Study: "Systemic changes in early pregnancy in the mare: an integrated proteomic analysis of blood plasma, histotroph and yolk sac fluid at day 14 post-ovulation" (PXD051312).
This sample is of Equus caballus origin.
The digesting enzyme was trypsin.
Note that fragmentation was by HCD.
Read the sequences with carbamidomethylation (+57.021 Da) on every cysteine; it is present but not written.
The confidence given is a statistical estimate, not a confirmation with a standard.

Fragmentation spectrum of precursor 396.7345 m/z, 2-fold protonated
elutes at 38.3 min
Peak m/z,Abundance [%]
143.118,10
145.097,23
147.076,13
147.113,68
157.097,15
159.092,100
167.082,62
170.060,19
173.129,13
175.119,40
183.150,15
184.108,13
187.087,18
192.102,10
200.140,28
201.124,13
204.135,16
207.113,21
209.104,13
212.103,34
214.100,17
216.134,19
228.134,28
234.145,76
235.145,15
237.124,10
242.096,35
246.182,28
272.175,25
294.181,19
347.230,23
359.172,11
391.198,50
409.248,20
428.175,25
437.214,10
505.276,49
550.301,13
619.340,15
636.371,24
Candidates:
1) GVNLYVK | 0.90
Formula: C37H61N9O10
Calculated monoisotopic mass: 791.4541 Da
Error: +0.4 ppm
Explained intensity: 16%
Cleavages seen: 4 of 6
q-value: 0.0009
Observed mass: 791.454 Da
Residues the ladder does not order: G1-V2, N3-L4
Interpreted peaks: {"y1+": 147.113, "y2+": 246.182, "y3+": 409.248, "y5+": 636.371, "b2+": 157.097, "y5-NH3+": 619.340}